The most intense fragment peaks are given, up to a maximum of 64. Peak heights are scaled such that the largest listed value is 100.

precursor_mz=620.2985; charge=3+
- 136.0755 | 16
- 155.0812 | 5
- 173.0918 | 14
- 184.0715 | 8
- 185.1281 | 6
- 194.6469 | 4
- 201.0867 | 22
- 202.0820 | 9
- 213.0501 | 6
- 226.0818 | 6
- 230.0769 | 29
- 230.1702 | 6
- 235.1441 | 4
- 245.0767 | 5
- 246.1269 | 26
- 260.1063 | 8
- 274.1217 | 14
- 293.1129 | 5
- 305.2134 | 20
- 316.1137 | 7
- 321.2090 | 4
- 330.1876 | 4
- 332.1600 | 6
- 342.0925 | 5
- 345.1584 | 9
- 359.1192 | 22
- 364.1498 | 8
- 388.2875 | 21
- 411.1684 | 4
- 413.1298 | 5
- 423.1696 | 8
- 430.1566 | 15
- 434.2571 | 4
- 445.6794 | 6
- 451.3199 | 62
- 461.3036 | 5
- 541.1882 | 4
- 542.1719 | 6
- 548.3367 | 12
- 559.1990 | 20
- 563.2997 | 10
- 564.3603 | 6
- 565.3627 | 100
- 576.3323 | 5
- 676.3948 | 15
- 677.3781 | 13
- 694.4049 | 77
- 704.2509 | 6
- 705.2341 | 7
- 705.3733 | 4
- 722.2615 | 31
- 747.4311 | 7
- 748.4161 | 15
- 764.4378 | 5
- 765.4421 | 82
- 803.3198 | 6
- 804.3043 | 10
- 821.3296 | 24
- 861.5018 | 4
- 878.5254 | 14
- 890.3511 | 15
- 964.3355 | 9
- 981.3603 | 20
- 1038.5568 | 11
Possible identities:
  NDEAEYVC[Carbamidomethyl]IAENK[TMTpro] - 99%
PTMs: carbamidomethylation on C8 and a TMTpro tag on K13; Chemical formula: C72[13C]7H124N18[15N]2O29S; Precursor mass error: -0.1 ppm; Backbone bonds with an ion: 11 of 12; Protein's organism: Mus musculus
Peak assignments:
m/z 136.0755: Imm-Y
m/z 173.0918: internal-EA-CO
m/z 185.1281: internal-IA
m/z 201.0867: internal-EA
m/z 202.0820: a2
m/z 213.0501: b2-NH3
m/z 230.0769: b2
m/z 245.0767: internal-DE
m/z 246.1269: internal-C[Carbamidomethyl]I-CO
m/z 260.1063: internal-VC[Carbamidomethyl]
m/z 274.1217: internal-C[Carbamidomethyl]I
m/z 293.1129: internal-EY
m/z 305.2134: cleaved tag
m/z 316.1137: internal-DEA
m/z 342.0925: b3-NH3
m/z 345.1584: internal-C[Carbamidomethyl]IA
m/z 359.1192: b3
m/z 364.1498: internal-AEY
m/z 413.1298: b4-NH3
m/z 423.1696: internal-YVC[Carbamidomethyl]
m/z 430.1566: b4
m/z 451.3199: y1
m/z 541.1882: b5-H2O
m/z 542.1719: b5-NH3
m/z 548.3367: y2-NH3
m/z 559.1990: b5
m/z 565.3627: y2
m/z 676.3948: y3-H2O
m/z 677.3781: y3-NH3
m/z 694.4049: y3
m/z 704.2509: b6-H2O
m/z 705.2341: b6-NH3
m/z 722.2615: b6
m/z 747.4311: y4-H2O
m/z 748.4161: y4-NH3
m/z 765.4421: y4
m/z 803.3198: b7-H2O
m/z 804.3043: b7-NH3
m/z 821.3296: b7
m/z 861.5018: y5-NH3
m/z 878.5254: y5
m/z 964.3355: b8-NH3
m/z 981.3603: b8
m/z 1038.5568: y6

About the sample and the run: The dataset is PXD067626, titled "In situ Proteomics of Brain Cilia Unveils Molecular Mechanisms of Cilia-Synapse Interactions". Organism of origin: Mus musculus. Experimental condition: extract: streptavidin-enriched biotinylated proteins; fraction: fraction 1. The digest was prepared with trypsin. Ion dissociation was performed by HCD.